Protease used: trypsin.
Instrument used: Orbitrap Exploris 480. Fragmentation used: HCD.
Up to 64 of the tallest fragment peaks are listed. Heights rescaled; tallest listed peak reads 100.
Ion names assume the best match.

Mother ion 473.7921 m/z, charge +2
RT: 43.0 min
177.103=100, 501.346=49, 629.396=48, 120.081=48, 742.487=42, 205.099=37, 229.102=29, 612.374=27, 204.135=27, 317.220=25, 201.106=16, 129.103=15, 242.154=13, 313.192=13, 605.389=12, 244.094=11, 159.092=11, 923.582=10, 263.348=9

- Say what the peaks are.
  120.081 [imm F], 129.103 [y1-H2O], 177.103 [a2], 204.135 [y2], 205.099 [b2], 242.154 [internal LQ], 317.220 [y3], 501.346 [y5], 612.374 [y6-NH3], 629.396 [y6], 742.487 [y7]

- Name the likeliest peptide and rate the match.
    GFLQALLGK [confident]

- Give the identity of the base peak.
  The peak at m/z 177.103 belongs to a2, i.e. the first 2 residues (GF), charge 1+, minus CO.

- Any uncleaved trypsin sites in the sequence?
  Zero.